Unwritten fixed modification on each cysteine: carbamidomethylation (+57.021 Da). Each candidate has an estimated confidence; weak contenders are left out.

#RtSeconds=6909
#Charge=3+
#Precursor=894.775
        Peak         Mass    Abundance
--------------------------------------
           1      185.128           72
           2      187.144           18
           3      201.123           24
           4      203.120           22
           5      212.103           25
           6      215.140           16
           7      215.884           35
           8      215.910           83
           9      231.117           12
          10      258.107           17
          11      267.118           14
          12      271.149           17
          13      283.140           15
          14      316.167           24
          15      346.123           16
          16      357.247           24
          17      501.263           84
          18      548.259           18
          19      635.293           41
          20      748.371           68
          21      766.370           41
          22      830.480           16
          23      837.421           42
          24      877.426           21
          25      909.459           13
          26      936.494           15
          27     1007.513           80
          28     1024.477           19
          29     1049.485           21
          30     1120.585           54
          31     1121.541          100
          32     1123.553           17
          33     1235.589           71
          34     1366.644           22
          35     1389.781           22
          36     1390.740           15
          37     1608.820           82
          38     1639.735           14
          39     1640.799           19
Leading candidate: LAMVGISEELFEKNPFELSGGQMR
ID confidence: very likely
Modifications: none | Molecular formula: C118H188N30O37S2 | Protein match: Energy-coupling factor transporter ATP-binding protein EcfA2 (ecfA2, Q8DRS0) | Location: 129-152 | Organism: Streptococcus mutans | Precursor neutral mass: 2681.303 Da
Labelled peaks:
185.128  b2
316.167  b3
346.123  internal SEE
548.259  y5
635.293  y6
748.371  y7
877.426  y8
1024.477  y9
1049.485  y18^2
1121.541  y10
1235.589  y11

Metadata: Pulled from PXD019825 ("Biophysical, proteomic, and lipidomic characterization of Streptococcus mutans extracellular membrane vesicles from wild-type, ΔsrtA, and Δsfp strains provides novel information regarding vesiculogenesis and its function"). organism=Streptococcus mutans serotype C. Sample conditions: material: cytoplasmic membrane; medium: Terleckyj defined medium; genotype: sfp deletion. The protease here was trypsin. Spectra from Q Exactive HF.